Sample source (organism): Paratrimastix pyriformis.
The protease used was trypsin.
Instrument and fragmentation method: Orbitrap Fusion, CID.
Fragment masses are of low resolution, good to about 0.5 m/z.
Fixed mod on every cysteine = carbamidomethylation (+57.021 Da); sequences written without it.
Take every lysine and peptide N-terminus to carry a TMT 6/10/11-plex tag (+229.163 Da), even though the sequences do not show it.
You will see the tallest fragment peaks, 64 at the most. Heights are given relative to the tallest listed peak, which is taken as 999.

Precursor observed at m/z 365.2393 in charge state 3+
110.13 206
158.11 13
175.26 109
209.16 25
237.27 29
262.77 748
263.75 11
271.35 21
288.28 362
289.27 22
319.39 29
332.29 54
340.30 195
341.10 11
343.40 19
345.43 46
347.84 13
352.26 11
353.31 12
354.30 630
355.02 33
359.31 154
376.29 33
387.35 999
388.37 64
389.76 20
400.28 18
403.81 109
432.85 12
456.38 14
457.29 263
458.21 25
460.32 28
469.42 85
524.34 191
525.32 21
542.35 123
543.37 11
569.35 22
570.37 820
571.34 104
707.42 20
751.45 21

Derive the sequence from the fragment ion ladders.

Precursor at m/z 365.2393 and 3+, hence neutral mass 1092.696 Da.

The y ladder begins at 19.018 (water plus a proton) and is read from the C-terminus:
y1 175.26: +156.24 = R
y2 288.28: +113.02 = L/I
y3 387.35: +99.07 = V
y4 524.34: +136.99 = H
y? 751.45: +227.11 = a gap that could be A + R, or L/I + N, or Q + V
Difference between MH+ and the last y ion: 342.25 = L/I with the terminal +229.16

For the b series, read from the N-terminus and start from a proton (1.007):
b2 400.28: +399.27 = a gap that could be A + V, or G + L/I, after taking off the terminal +229.16
b3 457.29: +57.01 = G
b4 570.37: +113.08 = L/I
b5 707.42: +137.05 = H
The whole peptide (MH+ - H2O) lies 368.27 above the last b ion, matching a stretch that the mass alone does not identify

The complement of y 751.45 lies 57.02 from b 400.28: G

The matched peptide reads IGGLHVLR and has a calculated mass of 1092.697 Da. The mass differences alone cannot distinguish L from I.

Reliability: 0.99
Labelled peaks: y1+ 175.26; y2+ 288.28; y3+ 387.35; y4+ 524.34; y4++ 262.77; y5++ 319.39; y7+ 751.45; y7++ 376.29; b2+ 400.28; b3+ 457.29; b4+ 570.37; b5+ 707.42; b5++ 354.30; b6++ 403.81; b7++ 460.32; b5-H2O++ 345.43; precursor-H2O+++ 359.31; Imm-H 110.13; y3+ isotope 388.37; b3+ isotope 458.21; y4+ isotope 525.32; b4+ isotope 571.34